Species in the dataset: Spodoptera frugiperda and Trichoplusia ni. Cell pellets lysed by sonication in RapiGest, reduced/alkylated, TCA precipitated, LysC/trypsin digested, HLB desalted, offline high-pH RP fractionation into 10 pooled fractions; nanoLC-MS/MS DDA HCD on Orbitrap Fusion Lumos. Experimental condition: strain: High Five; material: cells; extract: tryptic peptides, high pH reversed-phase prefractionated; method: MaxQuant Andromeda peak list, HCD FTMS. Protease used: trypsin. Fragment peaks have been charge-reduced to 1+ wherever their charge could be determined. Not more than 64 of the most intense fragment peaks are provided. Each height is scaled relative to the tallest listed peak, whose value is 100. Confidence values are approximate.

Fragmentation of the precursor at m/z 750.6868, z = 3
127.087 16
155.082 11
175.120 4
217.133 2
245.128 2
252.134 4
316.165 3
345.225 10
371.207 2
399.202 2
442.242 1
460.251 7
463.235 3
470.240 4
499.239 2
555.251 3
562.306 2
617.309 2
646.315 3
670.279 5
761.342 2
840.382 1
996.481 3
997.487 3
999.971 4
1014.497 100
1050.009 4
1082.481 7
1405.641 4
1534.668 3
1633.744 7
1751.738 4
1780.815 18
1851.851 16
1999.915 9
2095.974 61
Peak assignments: 175.120 is y(1) | 345.225 is y(3) | 460.251 is y(4) | 646.315 is y(6) | 761.342 is y(7) | 1014.497 is y(9) | 1405.641 is y(12) | 1534.668 is y(13) | 1633.744 is y(14) | 1780.815 is y(15) | 1851.851 is y(16) | 999.971 is y(17)^2+ | 2095.974 is y(18) | 155.082 is b(2) | 252.134 is b(3) | 399.202 is b(4) | 470.240 is b(5) | 617.309 is b(6) | 442.242 is y(4)-18 | 996.481 is y(9)-18 | 499.239 is y(9)-17^2+ | 127.087 is a(2) | 371.207 is a(4) | 217.133 is int(PF-28) | 245.128 is int(PF) | 316.165 is int(PFA) | 463.235 is int(PFAF) | 555.251 is int(PRDAD) | 562.306 is int(PFAFV) | 670.279 is int(PRDADD)
ID: GPPFAFVEFEDPRDADDAVR, probability 0.99
PTMs: none
Calculated monoisotopic mass: 2249.0389 Da
Explained intensity: 91%
Bond coverage: 13 of 19
Neutral mass: 2249.039 Da